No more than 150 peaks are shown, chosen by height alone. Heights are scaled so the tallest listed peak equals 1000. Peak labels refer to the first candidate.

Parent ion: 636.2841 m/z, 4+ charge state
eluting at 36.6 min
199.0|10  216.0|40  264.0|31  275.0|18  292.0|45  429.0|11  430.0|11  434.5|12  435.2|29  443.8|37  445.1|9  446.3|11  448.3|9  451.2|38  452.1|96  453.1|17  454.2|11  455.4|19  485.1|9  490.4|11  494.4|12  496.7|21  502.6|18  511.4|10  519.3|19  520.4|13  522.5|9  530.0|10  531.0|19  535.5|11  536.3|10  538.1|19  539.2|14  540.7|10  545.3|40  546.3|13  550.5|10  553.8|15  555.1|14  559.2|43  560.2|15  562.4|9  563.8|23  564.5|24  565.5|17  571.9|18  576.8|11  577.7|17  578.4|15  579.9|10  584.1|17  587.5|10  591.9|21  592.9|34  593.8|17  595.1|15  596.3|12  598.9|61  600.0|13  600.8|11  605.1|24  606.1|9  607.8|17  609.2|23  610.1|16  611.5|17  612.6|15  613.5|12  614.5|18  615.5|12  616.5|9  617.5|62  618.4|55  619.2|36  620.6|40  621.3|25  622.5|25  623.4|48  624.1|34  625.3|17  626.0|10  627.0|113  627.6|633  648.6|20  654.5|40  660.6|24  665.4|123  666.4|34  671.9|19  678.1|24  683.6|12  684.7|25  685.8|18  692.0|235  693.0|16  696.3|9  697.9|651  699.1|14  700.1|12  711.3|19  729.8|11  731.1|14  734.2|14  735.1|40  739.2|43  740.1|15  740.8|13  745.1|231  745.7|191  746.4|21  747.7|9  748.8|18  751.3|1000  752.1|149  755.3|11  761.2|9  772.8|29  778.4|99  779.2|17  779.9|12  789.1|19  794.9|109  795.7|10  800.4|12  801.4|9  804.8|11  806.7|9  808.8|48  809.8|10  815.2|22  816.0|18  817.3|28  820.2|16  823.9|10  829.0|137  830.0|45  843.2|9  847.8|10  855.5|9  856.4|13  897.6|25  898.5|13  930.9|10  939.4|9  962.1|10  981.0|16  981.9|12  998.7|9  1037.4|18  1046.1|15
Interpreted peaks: y3+ +LYR at 451.2, y4+ +I at 564.5, y5+ +T at 665.4, y11++ at 735.1, y12++ +S at 778.4, y13++ +T at 829.0, y14++ +H at 897.6, y18+++ at 751.3, y19+++ +M at 794.9, b2+ +C[Carbamidomethyl]M at 292.0, b3+ +C[Carbamidomethyl] at 452.1, b13++ at 817.3, b15+++ +PF at 627.0, a2+ at 264.0, y17+++ or b17+++ at 697.9, y18-H2O+++ or b12-NH3++ at 745.1, b3+ isotope at 453.1, y5+ isotope at 666.4
Sequence: C[Carbamidomethyl]MC[Carbamidomethyl]PAEHTSC[Carbamidomethyl]RDQPFTILYR
Reliability: secure
Mods: carbamidomethylation on C1, carbamidomethylation on C3 and carbamidomethylation on C10
Calculated monoisotopic mass: 2541.1021 Da
Mass error: +2.0 ppm
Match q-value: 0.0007
Species: Mus musculus
Stretches of unproven order: P4-E6, C10-Q13, P14-F15, L18-R20

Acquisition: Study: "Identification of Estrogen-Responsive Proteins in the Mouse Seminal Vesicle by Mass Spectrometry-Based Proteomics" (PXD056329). Organism(s): Mus musculus. The sample: strain: CD-1; material: seminal vesicle; health: orchidectomized; treatment: vehicle (corn oil); time: 5 days daily injection, 24 h after last dose. The protein sample was treated with trypsin for digestion. The mass spectrometer was LTQ Orbitrap Velos. Fragment tolerance: 0.5 m/z.